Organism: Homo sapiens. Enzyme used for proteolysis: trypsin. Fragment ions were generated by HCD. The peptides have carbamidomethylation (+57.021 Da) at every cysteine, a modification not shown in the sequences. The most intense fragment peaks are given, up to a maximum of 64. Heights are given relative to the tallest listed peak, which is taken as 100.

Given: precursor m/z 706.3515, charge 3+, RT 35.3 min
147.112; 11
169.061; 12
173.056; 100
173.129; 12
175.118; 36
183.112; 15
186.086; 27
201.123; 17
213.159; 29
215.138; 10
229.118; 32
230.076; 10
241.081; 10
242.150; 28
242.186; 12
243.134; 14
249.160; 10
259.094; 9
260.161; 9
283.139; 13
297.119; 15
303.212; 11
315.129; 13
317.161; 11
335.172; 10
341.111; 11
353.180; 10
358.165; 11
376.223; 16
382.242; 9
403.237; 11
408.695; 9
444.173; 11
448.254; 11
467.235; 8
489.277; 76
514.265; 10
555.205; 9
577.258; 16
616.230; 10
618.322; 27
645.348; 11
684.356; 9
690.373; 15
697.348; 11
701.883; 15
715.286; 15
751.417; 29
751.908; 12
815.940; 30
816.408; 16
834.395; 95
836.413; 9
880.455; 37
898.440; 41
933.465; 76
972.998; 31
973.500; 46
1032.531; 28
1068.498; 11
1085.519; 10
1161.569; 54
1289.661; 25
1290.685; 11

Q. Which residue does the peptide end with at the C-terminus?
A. Lysine [K].

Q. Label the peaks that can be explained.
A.
147.112,y1
303.212,y2
489.277,y4
618.322,y5
353.180,y6²⁺
834.395,y7
933.465,y8
467.235,y8²⁺
1032.531,y9
1161.569,y10
1289.661,y11
645.348,y11²⁺
701.883,y12²⁺
751.417,y13²⁺
815.940,y14²⁺
880.455,y15²⁺
972.998,y17²⁺
173.056,b1
230.076,b2
616.230,b5
715.286,b6
1085.519,b9
408.695,y7-H2O²⁺
341.111,b3-NH3
1068.498,b9-NH3
186.086,GQ internal
201.123,EV-CO internal
213.159,VL internal
229.118,EV internal
241.081,EE-H2O internal
242.186,LK internal
259.094,EE internal
297.119,GQE-H2O internal
315.129,GQE internal
444.173,GQEE internal
973.500,y17²⁺+i

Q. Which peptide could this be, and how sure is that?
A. [Carbamyl]-EGQEEVLKEVVESEGERK [near certain]